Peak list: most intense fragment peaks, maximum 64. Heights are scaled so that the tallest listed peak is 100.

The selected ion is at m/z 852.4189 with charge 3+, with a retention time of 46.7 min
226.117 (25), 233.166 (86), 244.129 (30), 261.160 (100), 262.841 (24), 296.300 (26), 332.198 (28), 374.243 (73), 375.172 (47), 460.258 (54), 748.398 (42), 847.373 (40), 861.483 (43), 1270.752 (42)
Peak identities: y3+ 374.24; y6+ 748.40; y7+ 861.48; b2+ 261.16; b3+ 332.20; b4+ 460.26; y2-NH3+ 244.13; a2+ 233.17; internal LM(+15.99)N 375.17
Best hit: LFAQLAGDDM(+15.99)EVSATELM(+15.99)NILNK, 90%
Formula: C109H179N27O39S2; Intensity explained: 76%; Backbone bonds with an ion: 6 of 22; Protein's organism: Homo sapiens; Order taken from the database: L1-F2, L5-E16, M18-I20, L21-K23

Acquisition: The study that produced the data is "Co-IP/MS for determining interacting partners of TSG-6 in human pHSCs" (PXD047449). Source species: Homo sapiens. Recorded for this sample: material: primary hepatic stellate cells; treatment: recombinant His-tagged TSG-6; time: 2 h; extract: anti-His tag co-immunoprecipitation. The digesting enzyme was trypsin. Spectra were recorded on Orbitrap Fusion using HCD fragmentation.